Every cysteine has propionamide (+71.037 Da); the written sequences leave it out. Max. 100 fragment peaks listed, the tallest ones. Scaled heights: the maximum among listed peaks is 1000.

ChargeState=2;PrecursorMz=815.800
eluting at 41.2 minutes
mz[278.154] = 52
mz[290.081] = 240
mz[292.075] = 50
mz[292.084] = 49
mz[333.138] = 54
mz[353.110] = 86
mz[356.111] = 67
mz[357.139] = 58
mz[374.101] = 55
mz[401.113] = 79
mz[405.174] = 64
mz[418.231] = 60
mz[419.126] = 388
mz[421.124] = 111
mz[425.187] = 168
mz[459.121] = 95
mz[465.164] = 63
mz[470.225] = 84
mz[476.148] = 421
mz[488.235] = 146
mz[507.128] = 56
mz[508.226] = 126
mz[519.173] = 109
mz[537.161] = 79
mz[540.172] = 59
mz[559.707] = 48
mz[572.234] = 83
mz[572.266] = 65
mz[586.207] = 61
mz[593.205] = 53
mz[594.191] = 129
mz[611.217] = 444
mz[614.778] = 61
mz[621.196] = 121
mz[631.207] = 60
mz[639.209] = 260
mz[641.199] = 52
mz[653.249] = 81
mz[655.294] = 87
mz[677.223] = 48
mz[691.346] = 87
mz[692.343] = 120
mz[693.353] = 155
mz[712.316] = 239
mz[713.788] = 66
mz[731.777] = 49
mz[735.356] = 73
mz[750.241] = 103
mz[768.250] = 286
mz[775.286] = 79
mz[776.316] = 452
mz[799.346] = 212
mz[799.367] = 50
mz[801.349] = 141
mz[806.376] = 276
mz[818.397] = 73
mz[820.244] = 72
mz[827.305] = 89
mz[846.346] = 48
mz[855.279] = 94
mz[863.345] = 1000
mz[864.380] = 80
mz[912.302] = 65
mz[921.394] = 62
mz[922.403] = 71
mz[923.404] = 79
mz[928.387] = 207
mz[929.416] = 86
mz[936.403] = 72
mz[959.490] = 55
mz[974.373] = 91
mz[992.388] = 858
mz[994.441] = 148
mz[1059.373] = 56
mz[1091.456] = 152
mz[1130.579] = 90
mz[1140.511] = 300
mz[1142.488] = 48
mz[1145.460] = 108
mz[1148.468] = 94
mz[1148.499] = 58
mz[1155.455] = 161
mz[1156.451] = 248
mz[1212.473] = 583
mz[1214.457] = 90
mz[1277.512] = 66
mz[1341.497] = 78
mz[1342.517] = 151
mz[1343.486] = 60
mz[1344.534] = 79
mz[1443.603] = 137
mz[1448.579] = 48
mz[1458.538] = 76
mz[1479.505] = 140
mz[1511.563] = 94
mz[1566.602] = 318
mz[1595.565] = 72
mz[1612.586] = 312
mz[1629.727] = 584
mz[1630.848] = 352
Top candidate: CDEGYESGFM(+15.99)M(+15.99)MK
Confidence: high
Other contenders: CDEGYESGFM(+15.99)MM(+15.99)K, very low
Localization is not certain.
Elemental formula: C66H99N15O25S4
Theoretical neutral mass: 1629.5819 Da
Intensity explained: 49%
Protein's organism: Homo sapiens
Order not fixed by the main ion series: C1-D2, M12-K13
Identified fragments for the leading candidate: 278.154 y2+, 290.081 b2+, 401.113 b3-H2O+, 419.126 b3+, 425.187 y3+, 465.164 int DEGY, 476.148 b4+, 508.226 y4-CH4SO+, 611.217 a5+, 621.196 b5-H2O+, 639.209 b5+, 655.294 y5-CH4SO+, 712.316 y6-CH4SO+, 750.241 b6-H2O+, 768.250 b6+, 776.316 y6+, 799.346 y7-CH4SO+, 855.279 b7+, 863.345 y7+, 912.302 b8+, 928.387 y8-CH4SO+, 974.373 y8-H2O+, 992.388 y8+, 1059.373 b9+, 1091.456 y9-CH4SO+, 1148.468 y10-CH4SO+, 1155.455 y9+, 1212.473 y10+, 1277.512 y11-CH4SO+, 1341.497 y11+

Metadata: The sample was obtained from Homo sapiens. Recorded for this sample: material: cerebral cortex; clinical group: Alzheimer disease; extract: sarkosyl-insoluble fraction. The sample was digested using trypsin. The experiment used timsTOF Pro as its mass spectrometer.